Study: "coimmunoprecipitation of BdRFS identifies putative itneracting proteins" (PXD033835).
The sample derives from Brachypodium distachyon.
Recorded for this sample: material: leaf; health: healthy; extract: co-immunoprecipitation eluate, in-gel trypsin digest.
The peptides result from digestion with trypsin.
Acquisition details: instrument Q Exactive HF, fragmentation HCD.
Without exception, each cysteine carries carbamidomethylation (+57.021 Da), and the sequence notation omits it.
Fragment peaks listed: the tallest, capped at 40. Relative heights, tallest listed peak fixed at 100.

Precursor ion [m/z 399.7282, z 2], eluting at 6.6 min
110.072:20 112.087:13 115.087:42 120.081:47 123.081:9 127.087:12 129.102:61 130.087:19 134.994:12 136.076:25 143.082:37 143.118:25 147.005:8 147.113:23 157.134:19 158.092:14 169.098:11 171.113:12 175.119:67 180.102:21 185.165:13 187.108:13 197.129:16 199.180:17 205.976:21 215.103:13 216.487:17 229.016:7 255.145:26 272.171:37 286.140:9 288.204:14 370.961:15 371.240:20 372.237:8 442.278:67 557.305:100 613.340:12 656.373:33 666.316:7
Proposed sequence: AAVDAVPR
Match probability: 0.99
PTMs: none; Elemental formula: C34H59N11O11; Precursor error: +2.9 ppm; Share of listed intensity explained: 56%; Bond coverage: 6 of 7; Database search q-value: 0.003; Order not fixed by the main ion series: none
Fragment assignments:
- 557.305: y5
- 175.119: y1
- 442.278: y4
- 115.087: a2
- 272.171: y2
- 143.082: b2
- 656.373: y6
- 255.145: y2-NH3
- 143.118: internal-AV-CO
- 371.240: y3
- 197.129: internal-VP
- 158.092: y1-NH3
- 215.103: internal-VD
- 112.087: R-NH3 immonium
- 187.108: internal-VD-CO
- 171.113: internal-AV
- 286.140: internal-AVD